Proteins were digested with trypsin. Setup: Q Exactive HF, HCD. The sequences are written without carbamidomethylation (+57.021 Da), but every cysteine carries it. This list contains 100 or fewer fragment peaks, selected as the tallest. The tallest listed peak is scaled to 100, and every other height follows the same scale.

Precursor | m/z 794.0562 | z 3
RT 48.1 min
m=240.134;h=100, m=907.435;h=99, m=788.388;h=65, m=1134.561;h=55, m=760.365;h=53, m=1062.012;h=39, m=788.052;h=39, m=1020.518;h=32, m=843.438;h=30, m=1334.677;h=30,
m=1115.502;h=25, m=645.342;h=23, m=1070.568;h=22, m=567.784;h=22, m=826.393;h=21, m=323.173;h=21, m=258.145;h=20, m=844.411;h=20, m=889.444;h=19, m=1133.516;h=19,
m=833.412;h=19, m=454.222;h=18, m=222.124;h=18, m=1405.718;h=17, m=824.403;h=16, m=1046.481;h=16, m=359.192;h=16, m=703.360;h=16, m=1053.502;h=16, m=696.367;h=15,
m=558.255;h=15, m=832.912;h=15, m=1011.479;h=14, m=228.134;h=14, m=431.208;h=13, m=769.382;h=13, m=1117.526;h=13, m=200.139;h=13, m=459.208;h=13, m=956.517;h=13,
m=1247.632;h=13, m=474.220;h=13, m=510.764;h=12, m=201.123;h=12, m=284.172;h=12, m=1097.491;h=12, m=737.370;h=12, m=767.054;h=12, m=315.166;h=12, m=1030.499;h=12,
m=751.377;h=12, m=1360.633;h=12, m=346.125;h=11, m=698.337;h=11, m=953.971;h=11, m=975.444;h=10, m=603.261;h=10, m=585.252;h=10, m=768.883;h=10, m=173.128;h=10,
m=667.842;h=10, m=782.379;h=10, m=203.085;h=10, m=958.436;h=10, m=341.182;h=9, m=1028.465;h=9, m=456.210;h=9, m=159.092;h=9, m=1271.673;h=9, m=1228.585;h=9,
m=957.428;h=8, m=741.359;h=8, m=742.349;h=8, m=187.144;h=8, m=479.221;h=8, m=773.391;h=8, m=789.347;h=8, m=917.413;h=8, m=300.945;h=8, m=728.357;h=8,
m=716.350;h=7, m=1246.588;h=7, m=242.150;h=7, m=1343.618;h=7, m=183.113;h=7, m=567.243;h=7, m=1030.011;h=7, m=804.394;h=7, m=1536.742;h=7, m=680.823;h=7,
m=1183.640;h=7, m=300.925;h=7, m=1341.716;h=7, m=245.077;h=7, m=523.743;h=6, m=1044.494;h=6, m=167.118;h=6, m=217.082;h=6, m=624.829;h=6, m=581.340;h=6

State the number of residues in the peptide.
The peptide has 19 residues.

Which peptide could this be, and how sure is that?
EKTDELQMASLNLFDK(+86.04)M(+15.99)HK
ID confidence: 0.90

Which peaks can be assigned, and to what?
173.128 [int(SL-CO)], 183.113 [int(SL-H2O)], 200.139 [int(LN-CO)], 201.123 [int(SL)], 203.085 [int(MA)], 217.082 [int(TD)], 228.134 [int(LN)], 240.134 [b2-H2O], 242.150 [int(LQ)], 245.077 [int(DE)], 258.145 [b2], 284.172 [y2], 315.166 [int(SLN)], 323.173 [y4++], 341.182 [b3-H2O], 346.125 [int(TDE)], 359.192 [b3], 431.208 [y3], 454.222 [y6++], 456.210 [b4-H2O], 459.208 [int(TDEL)], 474.220 [b4], 479.221 [b8-H2O++], 510.764 [y7++], 523.743 [b9++], 558.255 [b10-H2O++], 567.784 [y8++], 581.340 [y4-CH4SO], 585.252 [b5-H2O], 603.261 [b5], 645.342 [y4], 667.842 [y10++], 680.823 [b12++], 696.367 [y5-CH4SO], 698.337 [b6-H2O], 703.360 [y11++], 716.350 [b6], 728.357 [b13-H2O++], 737.370 [b13++], 742.349 [y5-H2O], 760.365 [y5], 768.883 [y12++], 769.382 [y12++ M+1], 788.052 [prec-H2O+++], 788.388 [prec-NH3+++], 824.403 [y13-NH3++], 826.393 [b7-H2O], 832.912 [y13++], 833.412 [y13++ M+1], 843.438 [y6-CH4SO], 844.411 [b7], 889.444 [y14++], 907.435 [y6], 953.971 [y15++], 956.517 [y7-CH4SO], 957.428 [b8-H2O], 958.436 [b8-H2O M+1], 975.444 [b8], 1011.479 [y16++], 1020.518 [y7], 1028.465 [b9-H2O], 1030.011 [y17-CH4SO++], 1046.481 [b9], 1053.502 [y17-NH3++], 1062.012 [y17++], 1070.568 [y8-CH4SO], 1115.502 [b10-H2O], 1117.526 [b18++], 1133.516 [b10], 1134.561 [y8], 1183.640 [y9-CH4SO], 1228.585 [b11-H2O], 1246.588 [b11], 1247.632 [y9], 1334.677 [y10], 1341.716 [y11-CH4SO], 1343.618 [b12-NH3], 1360.633 [b12], 1405.718 [y11], 1536.742 [y12]